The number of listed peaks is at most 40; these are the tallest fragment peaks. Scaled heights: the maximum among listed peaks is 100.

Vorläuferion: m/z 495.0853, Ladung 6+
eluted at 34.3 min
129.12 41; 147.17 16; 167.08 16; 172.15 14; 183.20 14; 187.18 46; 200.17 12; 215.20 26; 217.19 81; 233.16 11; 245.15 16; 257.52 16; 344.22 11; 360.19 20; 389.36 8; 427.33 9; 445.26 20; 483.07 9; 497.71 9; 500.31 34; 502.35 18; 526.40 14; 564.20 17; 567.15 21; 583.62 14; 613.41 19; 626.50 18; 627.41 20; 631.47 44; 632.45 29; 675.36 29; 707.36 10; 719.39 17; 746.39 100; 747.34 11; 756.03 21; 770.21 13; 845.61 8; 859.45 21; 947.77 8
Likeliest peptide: TLETPAAQMEGFLNRKHEWEAHNKK
Chance of being right: 99%
Runners-up: nothing close
PTMs: none | Formula: C130H201N39O39S | Error: +0.6 ppm | Matched intensity: 31% | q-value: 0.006 | From protein: Spectrin beta chain, non-erythrocytic 1 (Sptbn1, Q62261)
Peak identities: 187.18 (a2); 129.12 (y1-H2O); 675.36 (y16³⁺); 215.20 (b2); 445.26 (b4); 613.41 (b6); 564.20 (y13³⁺); 147.17 (y1); 526.40 (y4); 344.22 (b3); 427.33 (b4-H2O); 389.36 (y3); 845.61 (y13²⁺); 947.77 (y15²⁺)

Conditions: Material from Mus musculus was analysed. Digest: trypsin. The instrument in this experiment was Orbitrap Fusion; ions were fragmented by HCD. Low-resolution MS/MS; allow 0.5 m/z on fragment masses.